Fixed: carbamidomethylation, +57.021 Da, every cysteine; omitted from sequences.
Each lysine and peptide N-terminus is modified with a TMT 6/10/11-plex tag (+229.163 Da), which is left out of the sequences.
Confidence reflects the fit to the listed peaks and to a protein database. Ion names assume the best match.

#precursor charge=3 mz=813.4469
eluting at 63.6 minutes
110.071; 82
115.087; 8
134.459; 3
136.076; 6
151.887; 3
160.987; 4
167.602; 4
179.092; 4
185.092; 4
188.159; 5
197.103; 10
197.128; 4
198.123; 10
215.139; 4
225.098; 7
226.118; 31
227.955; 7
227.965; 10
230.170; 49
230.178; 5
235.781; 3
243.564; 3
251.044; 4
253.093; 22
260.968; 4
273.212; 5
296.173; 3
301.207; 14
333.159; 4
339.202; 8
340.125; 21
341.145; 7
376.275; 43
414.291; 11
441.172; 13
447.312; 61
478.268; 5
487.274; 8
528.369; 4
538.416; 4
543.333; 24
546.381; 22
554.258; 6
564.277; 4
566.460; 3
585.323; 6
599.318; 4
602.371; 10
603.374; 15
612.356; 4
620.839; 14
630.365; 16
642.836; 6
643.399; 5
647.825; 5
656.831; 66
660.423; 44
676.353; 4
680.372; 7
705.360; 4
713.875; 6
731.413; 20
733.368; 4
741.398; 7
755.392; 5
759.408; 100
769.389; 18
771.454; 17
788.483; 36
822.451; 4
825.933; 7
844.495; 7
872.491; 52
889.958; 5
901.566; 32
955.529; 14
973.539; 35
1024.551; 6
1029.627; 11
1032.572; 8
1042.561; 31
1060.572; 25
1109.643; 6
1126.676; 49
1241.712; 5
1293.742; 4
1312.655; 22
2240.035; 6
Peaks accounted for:
110.071 → Imm-H
197.103 → int(SH-CO)
197.128 → int(IT-H2O)
198.123 → int(PQ-CO)
215.139 → int(IT)
225.098 → int(SH)
226.118 → int(PQ)
230.170 → intact tag
253.093 → int(HD)
273.212 → a(1)
301.207 → b(1)
339.202 → int(PQL)
340.125 → int(SHD)
341.145 → int(DPQ)
376.275 → y(1)
414.291 → b(2)
441.172 → int(TSHD)
447.312 → y(2)
528.369 → y(3)-H2O
543.333 → b(3)
546.381 → y(3)
599.318 → b(9)²⁺
602.371 → a(4)
612.356 → b(4)-H2O
630.365 → b(4)
643.399 → y(4)-NH3
647.825 → b(10)-H2O²⁺
656.831 → b(10)²⁺
660.423 → y(4)
680.372 → int(PQLQNV)
705.360 → b(11)²⁺
731.413 → a(5)
741.398 → b(5)-H2O
759.408 → b(5)
769.389 → b(12)²⁺
771.454 → y(5)-NH3
788.483 → y(5)
825.933 → b(13)²⁺
844.495 → a(6)
872.491 → b(6)
889.958 → b(14)²⁺
901.566 → y(6)
955.529 → b(7)-H2O
973.539 → b(7)
1029.627 → y(7)
1032.572 → a(8)
1042.561 → b(8)-H2O
1060.572 → b(8)
1109.643 → y(8)-NH3
1126.676 → y(8)
1241.712 → y(9)
1312.655 → b(10)
Call: ALESEITSHDPQLQNVAK (near certain)
Modified residues: only the fixed ones
Chemical formula: C100[13C]8H178N26[15N]2O35
Error: -1.2 ppm
Matched intensity: 85%
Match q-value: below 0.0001
Order not shown by the fragments: none

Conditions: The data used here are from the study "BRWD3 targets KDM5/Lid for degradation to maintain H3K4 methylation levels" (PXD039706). Organism of origin: Drosophila melanogaster. Recorded for this sample: material: embryos; time: 18-24 h after egg laying; extract: anti-HA immunoprecipitation; mixed conditions: BRWD3-HA IP and Oregon-R control IP, 3 replicates each. The peptides result from digestion with trypsin. Run on Orbitrap Fusion, fragmented with HCD.